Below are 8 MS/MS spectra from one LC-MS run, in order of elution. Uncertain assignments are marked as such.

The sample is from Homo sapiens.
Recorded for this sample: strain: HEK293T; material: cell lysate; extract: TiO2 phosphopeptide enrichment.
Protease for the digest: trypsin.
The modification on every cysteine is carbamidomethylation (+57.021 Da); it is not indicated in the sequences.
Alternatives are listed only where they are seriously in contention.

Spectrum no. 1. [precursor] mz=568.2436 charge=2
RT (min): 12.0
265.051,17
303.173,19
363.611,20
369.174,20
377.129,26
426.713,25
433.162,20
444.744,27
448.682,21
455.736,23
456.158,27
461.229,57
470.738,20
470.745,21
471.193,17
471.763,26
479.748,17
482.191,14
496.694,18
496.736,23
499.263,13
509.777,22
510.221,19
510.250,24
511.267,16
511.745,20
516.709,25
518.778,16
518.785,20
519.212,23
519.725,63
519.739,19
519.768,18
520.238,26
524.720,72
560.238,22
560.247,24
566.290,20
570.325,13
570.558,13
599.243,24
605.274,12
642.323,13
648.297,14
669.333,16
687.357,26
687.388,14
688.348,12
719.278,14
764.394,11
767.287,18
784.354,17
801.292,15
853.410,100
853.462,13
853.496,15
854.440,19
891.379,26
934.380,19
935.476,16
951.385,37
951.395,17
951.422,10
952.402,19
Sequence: SPPSPAT(+79.97)DQR
Confidence in the match: uncertain
Runners-up: SPPS(+79.97)PATDQR (outside chance)
The peaks do not settle the modification site.
Neutral mass: 1134.473 Da
Assignments, assuming the first:
265.051,17 "none"
303.173,19 "y2"
363.611,20 "none"
369.174,20 "b4"
377.129,26 "none"
426.713,25 "none"
433.162,20 "none"
444.744,27 "none"
448.682,21 "none"
455.736,23 "none"
456.158,27 "none"
461.229,57 "none"
470.738,20 "none"
470.745,21 "none"
471.193,17 "none"
471.763,26 "none"
479.748,17 "none"
482.191,14 "none"
496.694,18 "none"
496.736,23 "none"
499.263,13 "none"
509.777,22 "none"
510.221,19 "none"
510.250,24 "none"
511.267,16 "none"
511.745,20 "none"
516.709,25 "none"
518.778,16 "none"
518.785,20 "none"
519.212,23 "none"
519.725,63 "none"
519.739,19 "none"
519.768,18 "none"
520.238,26 "none"
524.720,72 "y9^2"
560.238,22 "none"
560.247,24 "none"
566.290,20 "none"
570.325,13 "none"
570.558,13 "none"
599.243,24 "none"
605.274,12 "none"
642.323,13 "none"
648.297,14 "none"
669.333,16 "y6-H3PO4"
687.357,26 "none"
687.388,14 "none"
688.348,12 "none"
719.278,14 "none"
764.394,11 "none"
767.287,18 "none"
784.354,17 "none"
801.292,15 "none"
853.410,100 "y8-H3PO4"
853.462,13 "none"
853.496,15 "none"
854.440,19 "none"
891.379,26 "none"
934.380,19 "y8-NH3"
935.476,16 "none"
951.385,37 "none"
951.395,17 "y8"
951.422,10 "none"
952.402,19 "y8 M+1"

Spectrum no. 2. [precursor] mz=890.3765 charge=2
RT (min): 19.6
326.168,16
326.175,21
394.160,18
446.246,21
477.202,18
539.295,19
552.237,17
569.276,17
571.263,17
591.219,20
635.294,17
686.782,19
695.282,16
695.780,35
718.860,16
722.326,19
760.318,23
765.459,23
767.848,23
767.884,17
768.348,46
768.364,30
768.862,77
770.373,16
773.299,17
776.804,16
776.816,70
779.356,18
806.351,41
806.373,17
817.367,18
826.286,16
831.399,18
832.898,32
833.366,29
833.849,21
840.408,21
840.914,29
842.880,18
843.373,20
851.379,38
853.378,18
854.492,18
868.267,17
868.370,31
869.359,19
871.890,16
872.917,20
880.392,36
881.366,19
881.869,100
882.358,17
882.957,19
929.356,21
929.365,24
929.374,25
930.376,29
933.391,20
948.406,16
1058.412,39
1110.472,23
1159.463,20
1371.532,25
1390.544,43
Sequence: VQYTETEPY(+79.97)HNYR
Confidence in the match: favoured
Runners-up: VQYTETEPYHNY(+79.97)R (outside chance)
The peaks do not settle the modification site.
Neutral mass: 1778.738 Da
Assignments, assuming the first:
326.168,16 "none"
326.175,21 "none"
394.160,18 "YTE internal"
446.246,21 "none"
477.202,18 "none"
539.295,19 "none"
552.237,17 "none"
569.276,17 "none"
571.263,17 "none"
591.219,20 "none"
635.294,17 "none"
686.782,19 "none"
695.282,16 "y10^2"
695.780,35 "none"
718.860,16 "none"
722.326,19 "b6"
760.318,23 "none"
765.459,23 "none"
767.848,23 "none"
767.884,17 "none"
768.348,46 "none"
768.364,30 "none"
768.862,77 "none"
770.373,16 "none"
773.299,17 "none"
776.804,16 "y11^2"
776.816,70 "none"
779.356,18 "none"
806.351,41 "none"
806.373,17 "none"
817.367,18 "none"
826.286,16 "none"
831.399,18 "none"
832.898,32 "none"
833.366,29 "b7-H2O"
833.849,21 "none"
840.408,21 "none"
840.914,29 "none"
842.880,18 "none"
843.373,20 "none"
851.379,38 "b7"
853.378,18 "none"
854.492,18 "none"
868.267,17 "none"
868.370,31 "none"
869.359,19 "none"
871.890,16 "none"
872.917,20 "none"
880.392,36 "none"
881.366,19 "precursor-H2O^2"
881.869,100 "precursor-NH3^2"
882.358,17 "none"
882.957,19 "none"
929.356,21 "none"
929.365,24 "y6"
929.374,25 "none"
930.376,29 "y6 M+1"
933.391,20 "none"
948.406,16 "none"
1058.412,39 "y7"
1110.472,23 "none"
1159.463,20 "y8"
1371.532,25 "y10-H2O"
1390.544,43 "none"

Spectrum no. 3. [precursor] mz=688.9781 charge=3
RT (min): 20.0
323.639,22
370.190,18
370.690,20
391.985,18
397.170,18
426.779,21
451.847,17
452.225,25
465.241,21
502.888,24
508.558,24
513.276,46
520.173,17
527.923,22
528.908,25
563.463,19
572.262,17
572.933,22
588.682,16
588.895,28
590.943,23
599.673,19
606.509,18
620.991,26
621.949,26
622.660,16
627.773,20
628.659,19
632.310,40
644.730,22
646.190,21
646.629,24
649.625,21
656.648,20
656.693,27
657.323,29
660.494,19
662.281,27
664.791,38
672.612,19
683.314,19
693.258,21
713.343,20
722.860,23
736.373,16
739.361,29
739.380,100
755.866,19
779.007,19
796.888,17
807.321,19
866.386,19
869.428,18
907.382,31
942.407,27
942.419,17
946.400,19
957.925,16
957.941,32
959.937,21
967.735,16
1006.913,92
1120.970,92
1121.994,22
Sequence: APES(+79.97)ESEKPTPLSTGQGNR
Confidence in the match: outside chance
Runners-up: APESESEKPT(+79.97)PLSTGQGNR (outside chance); APESESEKPTPLS(+79.97)TGQGNR (outside chance)
The peaks do not settle the modification site.
Neutral mass: 2063.912 Da
Assignments, assuming the first:
323.639,22 "none"
370.190,18 "none"
370.690,20 "none"
391.985,18 "none"
397.170,18 "none"
426.779,21 "none"
451.847,17 "none"
452.225,25 "none"
465.241,21 "y9^2"
502.888,24 "none"
508.558,24 "none"
513.276,46 "none"
520.173,17 "none"
527.923,22 "none"
528.908,25 "none"
563.463,19 "none"
572.262,17 "none"
572.933,22 "none"
588.682,16 "none"
588.895,28 "none"
590.943,23 "none"
599.673,19 "none"
606.509,18 "none"
620.991,26 "none"
621.949,26 "none"
622.660,16 "none"
627.773,20 "none"
628.659,19 "none"
632.310,40 "y6"
644.730,22 "none"
646.190,21 "none"
646.629,24 "none"
649.625,21 "none"
656.648,20 "none"
656.693,27 "none"
657.323,29 "none"
660.494,19 "none"
662.281,27 "none"
664.791,38 "b12-H2O^2"
672.612,19 "none"
683.314,19 "precursor-NH3^3"
693.258,21 "none"
713.343,20 "none"
722.860,23 "none"
736.373,16 "y14^2"
739.361,29 "none"
739.380,100 "none"
755.866,19 "none"
779.007,19 "none"
796.888,17 "none"
807.321,19 "none"
866.386,19 "none"
869.428,18 "none"
907.382,31 "none"
942.407,27 "none"
942.419,17 "none"
946.400,19 "none"
957.925,16 "none"
957.941,32 "none"
959.937,21 "none"
967.735,16 "none"
1006.913,92 "none"
1120.970,92 "none"
1121.994,22 "none"

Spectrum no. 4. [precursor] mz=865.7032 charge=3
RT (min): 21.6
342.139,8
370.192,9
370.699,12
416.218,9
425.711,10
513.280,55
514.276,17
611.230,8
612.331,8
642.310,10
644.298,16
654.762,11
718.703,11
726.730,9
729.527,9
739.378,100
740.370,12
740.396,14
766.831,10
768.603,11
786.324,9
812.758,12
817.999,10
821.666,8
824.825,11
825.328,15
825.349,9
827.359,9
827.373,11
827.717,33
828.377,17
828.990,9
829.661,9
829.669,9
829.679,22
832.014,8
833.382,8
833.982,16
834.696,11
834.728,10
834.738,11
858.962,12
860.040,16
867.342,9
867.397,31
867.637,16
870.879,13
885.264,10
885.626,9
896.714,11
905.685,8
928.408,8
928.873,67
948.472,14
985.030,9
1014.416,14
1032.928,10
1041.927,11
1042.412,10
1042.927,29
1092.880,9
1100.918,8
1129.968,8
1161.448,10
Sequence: REEGPPPPSPDGASS(+79.97)DAEPEPPSGR
Confidence in the match: uncertain
Runners-up: REEGPPPPS(+79.97)PDGASSDAEPEPPSGR (outside chance); REEGPPPPSPDGAS(+79.97)SDAEPEPPSGR (outside chance)
The peaks do not settle the modification site.
Neutral mass: 2594.088 Da
Assignments, assuming the first:
342.139,8 "none"
370.192,9 "y7^2"
370.699,12 "none"
416.218,9 "y4"
425.711,10 "y8-H2O^2"
513.280,55 "y5"
514.276,17 "none"
611.230,8 "none"
612.331,8 "none"
642.310,10 "y6"
644.298,16 "b13^2"
654.762,11 "y12^2"
718.703,11 "none"
726.730,9 "none"
729.527,9 "none"
739.378,100 "y7"
740.370,12 "none"
740.396,14 "none"
766.831,10 "none"
768.603,11 "none"
786.324,9 "none"
812.758,12 "none"
817.999,10 "none"
821.666,8 "none"
824.825,11 "y16^2"
825.328,15 "y16^2 M+1"
825.349,9 "none"
827.359,9 "none"
827.373,11 "none"
827.717,33 "none"
828.377,17 "none"
828.990,9 "none"
829.661,9 "none"
829.669,9 "none"
829.679,22 "none"
832.014,8 "none"
833.382,8 "none"
833.982,16 "none"
834.696,11 "none"
834.728,10 "none"
834.738,11 "none"
858.962,12 "none"
860.040,16 "precursor-NH3^3"
867.342,9 "none"
867.397,31 "none"
867.637,16 "none"
870.879,13 "none"
885.264,10 "none"
885.626,9 "none"
896.714,11 "none"
905.685,8 "none"
928.408,8 "b19-H3PO4^2"
928.873,67 "b18^2"
948.472,14 "none"
985.030,9 "none"
1014.416,14 "none"
1032.928,10 "b20-H2O^2"
1041.927,11 "b20^2"
1042.412,10 "none"
1042.927,29 "none"
1092.880,9 "none"
1100.918,8 "none"
1129.968,8 "b22-H2O^2"
1161.448,10 "none"

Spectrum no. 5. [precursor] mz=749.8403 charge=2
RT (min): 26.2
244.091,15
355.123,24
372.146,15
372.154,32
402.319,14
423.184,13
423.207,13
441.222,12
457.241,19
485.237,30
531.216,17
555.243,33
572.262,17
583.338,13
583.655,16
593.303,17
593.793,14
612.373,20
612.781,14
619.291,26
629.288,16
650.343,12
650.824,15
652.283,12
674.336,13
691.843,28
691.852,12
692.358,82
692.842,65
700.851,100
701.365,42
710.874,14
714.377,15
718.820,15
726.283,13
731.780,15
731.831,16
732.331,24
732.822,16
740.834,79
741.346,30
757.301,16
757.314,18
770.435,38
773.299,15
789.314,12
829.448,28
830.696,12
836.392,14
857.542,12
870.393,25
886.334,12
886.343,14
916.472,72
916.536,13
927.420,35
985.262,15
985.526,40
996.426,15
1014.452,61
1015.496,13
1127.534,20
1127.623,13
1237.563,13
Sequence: QDQISGLSQS(+79.97)EVK
Confidence in the match: uncertain
Runners-up: QDQISGLS(+79.97)QSEVK (uncertain)
The peaks do not settle the modification site.
Neutral mass: 1497.666 Da
Assignments, assuming the first:
244.091,15 "b2"
355.123,24 "b3-NH3"
372.146,15 "none"
372.154,32 "b3"
402.319,14 "none"
423.184,13 "none"
423.207,13 "none"
441.222,12 "none"
457.241,19 "a4"
485.237,30 "b4"
531.216,17 "none"
555.243,33 "b5-NH3"
572.262,17 "b5"
583.338,13 "none"
583.655,16 "none"
593.303,17 "none"
593.793,14 "none"
612.373,20 "none"
612.781,14 "none"
619.291,26 "y11-H2O^2"
629.288,16 "b6"
650.343,12 "none"
650.824,15 "none"
652.283,12 "none"
674.336,13 "none"
691.843,28 "none"
691.852,12 "none"
692.358,82 "none"
692.842,65 "none"
700.851,100 "precursor-H3PO4^2"
701.365,42 "none"
710.874,14 "none"
714.377,15 "none"
718.820,15 "none"
726.283,13 "none"
731.780,15 "none"
731.831,16 "none"
732.331,24 "none"
732.822,16 "none"
740.834,79 "precursor-H2O^2"
741.346,30 "none"
757.301,16 "none"
757.314,18 "y6"
770.435,38 "none"
773.299,15 "none"
789.314,12 "none"
829.448,28 "y8-H3PO4"
830.696,12 "none"
836.392,14 "none"
857.542,12 "none"
870.393,25 "y7"
886.334,12 "none"
886.343,14 "none"
916.472,72 "y9-H3PO4"
916.536,13 "none"
927.420,35 "y8"
985.262,15 "none"
985.526,40 "none"
996.426,15 "y9-H2O"
1014.452,61 "y9"
1015.496,13 "none"
1127.534,20 "y10"
1127.623,13 "none"
1237.563,13 "none"

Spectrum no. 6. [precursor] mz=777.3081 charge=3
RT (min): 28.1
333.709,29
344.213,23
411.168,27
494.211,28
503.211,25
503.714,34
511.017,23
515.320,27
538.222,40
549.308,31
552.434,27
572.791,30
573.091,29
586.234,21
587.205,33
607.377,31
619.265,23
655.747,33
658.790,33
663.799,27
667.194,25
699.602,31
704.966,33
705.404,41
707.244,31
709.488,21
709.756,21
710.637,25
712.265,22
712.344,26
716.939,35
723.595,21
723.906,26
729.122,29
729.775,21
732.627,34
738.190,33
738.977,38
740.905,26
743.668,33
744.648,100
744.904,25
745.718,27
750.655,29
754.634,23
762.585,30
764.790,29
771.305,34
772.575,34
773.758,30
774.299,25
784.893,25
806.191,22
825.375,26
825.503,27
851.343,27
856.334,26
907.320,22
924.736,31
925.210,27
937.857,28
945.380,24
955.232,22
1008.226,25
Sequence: TPEQYYQTFS(+79.97)PSSSHS(+79.97)PAR
Confidence in the match: uncertain
Runners-up: TPEQYYQTFS(+79.97)PSSS(+79.97)HSPAR (outside chance); TPEQYYQTFS(+79.97)PSS(+79.97)SHSPAR (outside chance); TPEQYYQTFSPS(+79.97)SSHS(+79.97)PAR (outside chance)
The peaks do not settle the modification site.
Neutral mass: 2328.902 Da
Assignments, assuming the first:
333.709,29 "none"
344.213,23 "none"
411.168,27 "y7^2"
494.211,28 "y9-H2O^2"
503.211,25 "y9^2"
503.714,34 "none"
511.017,23 "none"
515.320,27 "none"
538.222,40 "none"
549.308,31 "none"
552.434,27 "none"
572.791,30 "none"
573.091,29 "none"
586.234,21 "none"
587.205,33 "none"
607.377,31 "none"
619.265,23 "b5"
655.747,33 "none"
658.790,33 "none"
663.799,27 "none"
667.194,25 "none"
699.602,31 "none"
704.966,33 "none"
705.404,41 "none"
707.244,31 "none"
709.488,21 "none"
709.756,21 "none"
710.637,25 "none"
712.265,22 "none"
712.344,26 "none"
716.939,35 "none"
723.595,21 "none"
723.906,26 "none"
729.122,29 "none"
729.775,21 "none"
732.627,34 "none"
738.190,33 "none"
738.977,38 "none"
740.905,26 "none"
743.668,33 "none"
744.648,100 "precursor-H3PO4^3"
744.904,25 "none"
745.718,27 "none"
750.655,29 "none"
754.634,23 "none"
762.585,30 "none"
764.790,29 "none"
771.305,34 "precursor-H2O^3"
772.575,34 "none"
773.758,30 "none"
774.299,25 "none"
784.893,25 "none"
806.191,22 "none"
825.375,26 "none"
825.503,27 "none"
851.343,27 "none"
856.334,26 "y14^2"
907.320,22 "none"
924.736,31 "none"
925.210,27 "none"
937.857,28 "y15^2"
945.380,24 "b16-H3PO4^2"
955.232,22 "none"
1008.226,25 "none"

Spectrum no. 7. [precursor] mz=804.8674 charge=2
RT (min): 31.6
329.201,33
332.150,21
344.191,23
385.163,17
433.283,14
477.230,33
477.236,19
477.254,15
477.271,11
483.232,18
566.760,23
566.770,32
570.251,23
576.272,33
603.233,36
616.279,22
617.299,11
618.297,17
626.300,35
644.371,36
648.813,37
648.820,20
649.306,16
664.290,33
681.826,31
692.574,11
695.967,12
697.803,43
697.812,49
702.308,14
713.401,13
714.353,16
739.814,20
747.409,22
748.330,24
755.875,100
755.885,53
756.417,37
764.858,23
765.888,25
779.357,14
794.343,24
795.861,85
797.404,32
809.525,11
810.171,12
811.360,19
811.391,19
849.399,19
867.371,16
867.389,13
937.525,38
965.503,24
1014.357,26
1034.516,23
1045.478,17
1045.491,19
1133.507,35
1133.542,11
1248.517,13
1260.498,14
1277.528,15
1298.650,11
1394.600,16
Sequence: LTFDSSFS(+79.97)PNTGKK
Confidence in the match: probable
Calculated mass: 1607.7233 Da
Mass error: -1.9 ppm
Neutral mass: 1607.720 Da
Assignments:
329.201,33 "none"
332.150,21 "none"
344.191,23 "b3-H2O"
385.163,17 "none"
433.283,14 "y4"
477.230,33 "none"
477.236,19 "b4"
477.254,15 "none"
477.271,11 "none"
483.232,18 "none"
566.760,23 "y10^2"
566.770,32 "none"
570.251,23 "none"
576.272,33 "none"
603.233,36 "none"
616.279,22 "none"
617.299,11 "none"
618.297,17 "none"
626.300,35 "none"
644.371,36 "y6"
648.813,37 "y12-H3PO4^2"
648.820,20 "none"
649.306,16 "none"
664.290,33 "none"
681.826,31 "none"
692.574,11 "none"
695.967,12 "none"
697.803,43 "y12^2"
697.812,49 "none"
702.308,14 "none"
713.401,13 "y7-H3PO4"
714.353,16 "none"
739.814,20 "y13-NH3^2"
747.409,22 "none"
748.330,24 "y13^2"
755.875,100 "none"
755.885,53 "precursor-H3PO4^2"
756.417,37 "none"
764.858,23 "none"
765.888,25 "none"
779.357,14 "none"
794.343,24 "y7-NH3"
795.861,85 "precursor-H2O^2"
797.404,32 "none"
809.525,11 "none"
810.171,12 "none"
811.360,19 "y7"
811.391,19 "none"
849.399,19 "none"
867.371,16 "none"
867.389,13 "b8-H3PO4"
937.525,38 "none"
965.503,24 "none"
1014.357,26 "none"
1034.516,23 "y10-H3PO4"
1045.478,17 "y9"
1045.491,19 "none"
1133.507,35 "none"
1133.542,11 "none"
1248.517,13 "none"
1260.498,14 "b11-NH3"
1277.528,15 "b11"
1298.650,11 "none"
1394.600,16 "y12"

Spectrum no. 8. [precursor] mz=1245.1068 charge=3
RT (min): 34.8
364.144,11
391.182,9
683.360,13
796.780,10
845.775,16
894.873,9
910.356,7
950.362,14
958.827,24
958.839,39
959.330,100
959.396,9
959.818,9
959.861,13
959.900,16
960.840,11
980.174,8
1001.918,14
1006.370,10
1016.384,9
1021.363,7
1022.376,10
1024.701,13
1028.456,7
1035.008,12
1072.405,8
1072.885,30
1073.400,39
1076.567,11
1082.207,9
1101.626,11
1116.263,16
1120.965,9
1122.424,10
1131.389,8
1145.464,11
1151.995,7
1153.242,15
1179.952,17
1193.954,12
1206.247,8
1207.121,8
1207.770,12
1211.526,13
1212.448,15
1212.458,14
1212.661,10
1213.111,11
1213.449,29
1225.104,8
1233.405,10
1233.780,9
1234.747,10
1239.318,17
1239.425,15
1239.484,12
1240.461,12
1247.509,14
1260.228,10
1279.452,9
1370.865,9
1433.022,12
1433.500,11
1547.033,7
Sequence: FSEMM(+15.99)NNM(+15.99)GGDEDVDLPEVDGADDDS(+79.97)QDSDDEK
Confidence in the match: outside chance
Runners-up: FSEM(+15.99)MNNM(+15.99)GGDEDVDLPEVDGADDDS(+79.97)QDSDDEK (outside chance); FSEM(+15.99)M(+15.99)NNMGGDEDVDLPEVDGADDDS(+79.97)QDSDDEK (outside chance); FSEM(+15.99)M(+15.99)NNMGGDEDVDLPEVDGADDDSQDS(+79.97)DDEK (outside chance)
The peaks do not settle the modification site.
Neutral mass: 3732.299 Da
Assignments, assuming the first:
364.144,11 "b3"
391.182,9 "y3"
683.360,13 "none"
796.780,10 "y15-H3PO4^2"
845.775,16 "y15^2"
894.873,9 "none"
910.356,7 "none"
950.362,14 "none"
958.827,24 "y17^2"
958.839,39 "none"
959.330,100 "none"
959.396,9 "none"
959.818,9 "none"
959.861,13 "none"
959.900,16 "none"
960.840,11 "none"
980.174,8 "none"
1001.918,14 "none"
1006.370,10 "y18-H2O^2"
1016.384,9 "none"
1021.363,7 "none"
1022.376,10 "none"
1024.701,13 "none"
1028.456,7 "none"
1035.008,12 "none"
1072.405,8 "none"
1072.885,30 "y19^2"
1073.400,39 "none"
1076.567,11 "none"
1082.207,9 "none"
1101.626,11 "none"
1116.263,16 "none"
1120.965,9 "none"
1122.424,10 "y20^2"
1131.389,8 "b10"
1145.464,11 "none"
1151.995,7 "none"
1153.242,15 "none"
1179.952,17 "y21^2"
1193.954,12 "none"
1206.247,8 "none"
1207.121,8 "none"
1207.770,12 "none"
1211.526,13 "none"
1212.448,15 "precursor-H3PO4^3"
1212.458,14 "none"
1212.661,10 "none"
1213.111,11 "none"
1213.449,29 "none"
1225.104,8 "none"
1233.405,10 "none"
1233.780,9 "none"
1234.747,10 "none"
1239.318,17 "none"
1239.425,15 "precursor-NH3^3"
1239.484,12 "none"
1240.461,12 "none"
1247.509,14 "none"
1260.228,10 "none"
1279.452,9 "none"
1370.865,9 "none"
1433.022,12 "none"
1433.500,11 "none"
1547.033,7 "none"